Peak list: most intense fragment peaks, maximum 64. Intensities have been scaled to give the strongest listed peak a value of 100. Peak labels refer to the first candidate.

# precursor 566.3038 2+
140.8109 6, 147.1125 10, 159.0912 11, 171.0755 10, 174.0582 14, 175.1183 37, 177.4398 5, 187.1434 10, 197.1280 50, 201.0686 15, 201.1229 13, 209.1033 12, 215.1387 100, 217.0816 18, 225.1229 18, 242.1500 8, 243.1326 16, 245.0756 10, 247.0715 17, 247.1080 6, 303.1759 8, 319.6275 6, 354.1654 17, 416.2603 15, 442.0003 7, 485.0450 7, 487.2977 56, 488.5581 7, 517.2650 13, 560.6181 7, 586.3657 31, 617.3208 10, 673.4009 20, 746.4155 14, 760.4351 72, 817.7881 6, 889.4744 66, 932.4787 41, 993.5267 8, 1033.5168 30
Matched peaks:
- y1 +R, 175.12
- y2 +Q, 303.18
- y3 +L, 416.26
- y4 +A, 487.30
- y5 +V, 586.37
- y6 +S, 673.40
- y7 +S, 760.44
- y8 +E, 889.47
- b2 +EL, 243.13
- b2-H2O, 225.12
- b3-H2O, 354.17
- a2, 215.14
- int. ES, 217.08
- int. LQ, 242.15
Proposed sequence: ELESSVALQR (confident)
Elemental formula: C47H82N14O18
Monoisotopic mass: 1130.5932 Da
Error: -0.1 ppm
Matched intensity: 58%
Bonds covered: 8 of 9
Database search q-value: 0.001
Source protein: AMPK1_CBM domain-containing protein (CELE_F46H5.7, H2L049)
Residues: 403-412
Organism: Caenorhabditis elegans
Measured neutral mass: 1130.593 Da
Termini: one end was not made by the enzyme

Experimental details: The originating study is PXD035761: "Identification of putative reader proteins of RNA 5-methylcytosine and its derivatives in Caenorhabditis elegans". The analysed material came from Caenorhabditis elegans. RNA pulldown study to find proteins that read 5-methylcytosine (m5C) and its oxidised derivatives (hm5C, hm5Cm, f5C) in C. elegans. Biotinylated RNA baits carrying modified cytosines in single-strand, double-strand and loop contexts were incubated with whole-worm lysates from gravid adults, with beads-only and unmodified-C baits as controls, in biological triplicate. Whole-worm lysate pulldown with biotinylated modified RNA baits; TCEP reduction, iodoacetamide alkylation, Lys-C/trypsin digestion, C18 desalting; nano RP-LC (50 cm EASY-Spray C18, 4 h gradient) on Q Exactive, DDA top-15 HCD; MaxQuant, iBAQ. Sample details: material: whole worm lysate, RNA bait pulldown; time: gravid adult; medium: NGM plates with E. coli HB101. Digestion protease: trypsin. The instrument used was Q Exactive. These are deconvoluted peaks, so an ion of higher charge, the precursor included, can appear at its 1+ m/z.